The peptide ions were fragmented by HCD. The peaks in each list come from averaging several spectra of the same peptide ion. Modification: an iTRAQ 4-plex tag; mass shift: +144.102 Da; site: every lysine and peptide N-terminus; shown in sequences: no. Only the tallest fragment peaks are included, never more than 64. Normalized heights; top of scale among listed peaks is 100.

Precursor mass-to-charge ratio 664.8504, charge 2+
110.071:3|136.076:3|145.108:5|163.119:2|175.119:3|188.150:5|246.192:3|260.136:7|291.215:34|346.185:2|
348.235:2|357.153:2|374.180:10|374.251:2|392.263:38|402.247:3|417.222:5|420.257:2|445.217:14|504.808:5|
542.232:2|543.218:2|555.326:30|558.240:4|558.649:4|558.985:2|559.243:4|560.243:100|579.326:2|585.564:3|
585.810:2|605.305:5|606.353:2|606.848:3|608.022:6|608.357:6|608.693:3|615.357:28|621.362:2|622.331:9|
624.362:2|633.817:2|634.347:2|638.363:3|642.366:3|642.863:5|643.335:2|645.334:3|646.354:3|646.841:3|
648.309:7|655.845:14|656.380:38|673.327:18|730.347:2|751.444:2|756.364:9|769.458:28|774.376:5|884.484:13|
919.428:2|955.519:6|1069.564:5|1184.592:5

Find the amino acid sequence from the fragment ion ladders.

A precursor at m/z 664.8504 with charge 2+ means a neutral mass of 1327.686 Da.

y series, C-terminal end first, starting from the mass of water plus a proton (19.018):
y1 291.215: +272.197 = K(+144.10)
y2 392.263: +101.048 = T
y3 555.326: +163.063 = Y
y4 656.380: +101.054 = T
y5 769.458: +113.078 = L/I
y6 884.484: +115.026 = D
y7 955.519: +71.035 = A
y8 1069.564: +114.045 = N
Between the last y ion and the whole peptide (MH+): 259.13 = D with the terminal +144.10

b ions, from the N-terminus, starting at a proton (1.007):
b1 260.136: +259.129 = D with the terminal +144.10
b2 374.180: +114.044 = N
b3 445.217: +71.037 = A
b4 560.243: +115.026 = D
b5 673.327: +113.084 = L/I
b6 774.376: +101.049 = T
How far from the last b ion to MH+ minus water? 536.31 = residues left unassigned

The matched peptide reads DNADITYTK and has a calculated mass of 1327.686 Da. The ladders do not distinguish L from I.

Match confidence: 99%
Peak annotations:
291.215  y1
392.263  y2
555.326  y3
656.380  y4
769.458  y5
884.484  y6
955.519  y7
1069.564  y8
260.136  b1
374.180  b2
445.217  b3
560.243  b4
673.327  b5
774.376  b6
374.251  y2-H2O
638.363  y4-H2O
751.444  y5-H2O
357.153  b2-NH3
542.232  b4-H2O
543.218  b4-NH3
756.364  b6-H2O
919.428  b7-H2O
346.185  a2
417.222  a3
645.334  a5
655.845  prec-H2O(2+)
136.076  Y immonium
145.108  whole tag